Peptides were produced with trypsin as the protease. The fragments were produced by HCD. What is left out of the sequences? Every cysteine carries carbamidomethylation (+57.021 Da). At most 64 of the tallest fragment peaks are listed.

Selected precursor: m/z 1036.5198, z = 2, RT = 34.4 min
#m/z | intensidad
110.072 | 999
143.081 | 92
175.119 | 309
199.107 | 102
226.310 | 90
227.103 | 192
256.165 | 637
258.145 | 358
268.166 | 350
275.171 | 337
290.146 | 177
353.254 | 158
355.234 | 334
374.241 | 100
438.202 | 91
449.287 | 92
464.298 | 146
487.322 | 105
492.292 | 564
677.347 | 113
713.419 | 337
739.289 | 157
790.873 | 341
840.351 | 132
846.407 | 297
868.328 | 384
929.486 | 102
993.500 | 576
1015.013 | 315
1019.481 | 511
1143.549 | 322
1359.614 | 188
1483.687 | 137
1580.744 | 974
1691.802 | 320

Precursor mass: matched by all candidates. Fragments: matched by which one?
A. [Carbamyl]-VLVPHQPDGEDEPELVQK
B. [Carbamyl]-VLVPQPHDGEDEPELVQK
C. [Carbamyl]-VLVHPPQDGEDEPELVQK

Choice C, [Carbamyl]-VLVHPPQDGEDEPELVQK. Ion matches (b and y): 11 for A, 10 for B and 14 for C.

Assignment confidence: 85%
Peak assignments:
m/z 110.072: imm. H
m/z 143.081: b1
m/z 199.107: EP-CO internal
m/z 227.103: EP internal
m/z 256.165: b2
m/z 258.145: y2-NH3
m/z 275.171: y2
m/z 355.234: b3
m/z 374.241: y3
m/z 464.298: a4
m/z 487.322: y4
m/z 492.292: b4
m/z 713.419: y6
m/z 790.873: y14(2+)
m/z 929.486: b8
m/z 1143.549: y10
m/z 1359.614: b12
m/z 1483.687: y13
m/z 1580.744: y14